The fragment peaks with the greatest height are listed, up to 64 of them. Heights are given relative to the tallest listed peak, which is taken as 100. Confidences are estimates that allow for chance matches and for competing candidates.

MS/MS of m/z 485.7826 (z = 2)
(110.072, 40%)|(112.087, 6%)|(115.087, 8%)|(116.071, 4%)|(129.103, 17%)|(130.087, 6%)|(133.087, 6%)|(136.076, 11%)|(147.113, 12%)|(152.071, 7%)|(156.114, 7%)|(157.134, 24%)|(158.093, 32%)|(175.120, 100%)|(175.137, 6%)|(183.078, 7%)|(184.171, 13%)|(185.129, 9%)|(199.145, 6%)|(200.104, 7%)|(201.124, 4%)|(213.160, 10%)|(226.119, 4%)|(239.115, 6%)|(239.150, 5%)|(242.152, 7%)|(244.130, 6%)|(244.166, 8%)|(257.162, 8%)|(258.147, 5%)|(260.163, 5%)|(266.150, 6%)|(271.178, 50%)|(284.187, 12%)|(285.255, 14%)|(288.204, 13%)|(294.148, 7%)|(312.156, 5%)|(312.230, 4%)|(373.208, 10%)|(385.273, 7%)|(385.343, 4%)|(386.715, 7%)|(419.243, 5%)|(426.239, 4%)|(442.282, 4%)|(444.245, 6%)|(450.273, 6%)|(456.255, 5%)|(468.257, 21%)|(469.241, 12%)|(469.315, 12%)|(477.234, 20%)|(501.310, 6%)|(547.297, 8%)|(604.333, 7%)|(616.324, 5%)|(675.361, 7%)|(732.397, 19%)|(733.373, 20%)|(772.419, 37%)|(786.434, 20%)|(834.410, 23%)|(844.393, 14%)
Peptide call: AIAVDKPEK
ID confidence: strong
PTMs: none
Chemical formula: C43H75N11O14
Theoretical neutral mass: 969.5495 Da
Precursor error: +1.2 ppm
Bond coverage: 5 of 8
From protein: protein-serine/threonine phosphatase (PpD3, Q9VH81)
Location: 172-180
Species: Drosophila melanogaster
Precursor neutral mass: 969.551 Da
Order taken from the database: A1-I2, A3-V4, P7-E8
Fragment annotation: y1-H2O 129.103, y1-NH3 130.087, y1 147.113, a2 157.134, b2 185.129, y4-H2O++ 242.152, y2-H2O 258.147, y3 373.208, y4 501.310, y5 616.324, y7 786.434

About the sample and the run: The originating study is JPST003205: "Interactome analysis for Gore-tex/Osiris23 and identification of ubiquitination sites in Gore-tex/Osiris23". organism=Drosophila melanogaster. Conditions of this sample: strain: Schneider 2 (S2) cells; material: cultured cells; medium: Sf-900II serum-free medium. The digestion used trypsin.